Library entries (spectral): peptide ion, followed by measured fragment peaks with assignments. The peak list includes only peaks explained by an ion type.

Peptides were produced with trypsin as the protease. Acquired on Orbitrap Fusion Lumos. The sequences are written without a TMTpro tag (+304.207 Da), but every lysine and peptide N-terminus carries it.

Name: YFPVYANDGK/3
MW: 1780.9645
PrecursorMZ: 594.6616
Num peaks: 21
136.0755 439 imm. Y
207.1126 62 internal YA-CO
235.1073 39 internal YA
254.6736 29 y2++
305.2141 149 intact tag
440.2805 47 a1
451.3193 385 y1
468.2770 279 b1
508.3406 395 y2
605.3585 80 y3-H2O
615.3452 999 b2
623.3683 274 y3
712.3994 72 b3
720.3865 83 y4-NH3
737.4086 157 y4
783.4750 142 a4
791.4280 60 y5-NH3
808.4495 75 y5
811.4659 662 b4
956.5222 38 b5-H2O
974.5319 67 b5
P(correct): 0.99

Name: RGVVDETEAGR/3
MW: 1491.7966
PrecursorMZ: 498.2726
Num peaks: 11
215.1135 478 y2-NH3
303.1773 788 y3
305.2153 703 intact tag
416.2545 889 b5++
501.3085 444 b2-NH3
533.2686 677 y5
595.8182 865 b8++
600.3785 999 b3-NH3
777.3354 857 y7
1032.4938 417 y10
1033.5035 487 y10 iso1
P(correct): 0.99

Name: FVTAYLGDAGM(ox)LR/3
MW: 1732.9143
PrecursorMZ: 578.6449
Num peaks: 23
136.0754 852 imm. Y
175.1186 143 y1
286.1402 41 internal LGD
305.2145 154 intact tag
424.2887 110 a1
452.2829 532 b1
492.2589 119 y4
499.2983 478 y5-CH4SO
551.3503 296 b2
563.2960 303 y5
614.3255 145 y6-CH4SO
634.3874 506 b3-H2O
652.3982 440 b3
671.3456 880 y7-CH4SO
678.3243 105 y6
695.4414 131 a4
705.4226 232 b4-H2O
723.4349 999 b4
735.3441 553 y7
784.4309 242 y8-CH4SO
848.4282 166 y8
858.5037 65 a5
886.4973 369 b5
P(correct): 0.99

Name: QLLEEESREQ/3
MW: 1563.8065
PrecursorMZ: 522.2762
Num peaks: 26
243.1336 28 internal LE
258.1075 42 y2-H2O
259.0917 39 y2-NH3
305.2142 54 intact tag
373.1814 21 internal ESR
405.2776 81 a1
415.1928 29 y3-NH3
432.2195 45 y3
433.2726 999 b1
502.2252 56 y4-NH3
518.3615 133 a2
519.2512 285 y4
546.3564 923 b2
630.2833 64 y5-H2O
631.2677 53 y5-NH3
631.4456 35 a3
648.2941 262 y5
659.4404 201 b3
759.3261 86 y6-H2O
760.3143 45 y6-NH3
777.3358 313 y6
788.4824 80 b4
888.3680 140 y7-H2O
906.3784 419 y7
917.5291 17 b5
1019.4612 47 y8
P(correct): 0.99

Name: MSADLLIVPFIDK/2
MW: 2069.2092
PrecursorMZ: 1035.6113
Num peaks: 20
305.2138 63 intact tag
408.2591 52 a1
436.2535 146 b1
451.3189 304 y1
523.2831 81 b2
566.3451 120 y2
594.3214 90 b3
679.4288 96 y3
709.3489 457 b4
822.4336 518 b5
905.5402 71 y5-H2O
907.5182 65 a6
923.5487 999 y5
935.5152 622 b6
1020.6088 54 a7
1022.6164 226 y6
1048.6010 568 b7
1135.7030 129 y7
1147.6699 329 b8
1361.8782 58 y9
P(correct): 0.99

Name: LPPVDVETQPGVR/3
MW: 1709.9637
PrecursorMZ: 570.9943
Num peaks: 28
175.1186 49 y1
187.1074 44 internal VD-CO
215.1025 12 internal VD
229.1179 16 internal VE
230.1132 14 internal TQ
305.2139 66 intact tag
312.1551 43 internal PVD
331.2086 21 y3
344.1447 19 internal DVE
390.3019 72 a1
409.2075 222 internal PPVD
411.2350 96 y4-NH3
418.2977 999 b1
428.2610 314 y4
515.3502 45 b2
539.2925 22 y5-NH3
556.3190 67 y5
657.3663 260 y6
711.4714 40 b4
768.3998 34 y7-H2O
786.4089 211 y7
826.4974 242 b5
867.4642 16 y8-H2O
885.4765 110 y8
982.4984 31 y9-H2O
983.4808 20 y9-NH3
1000.5031 205 y9
1099.5679 32 y10
P(correct): 0.99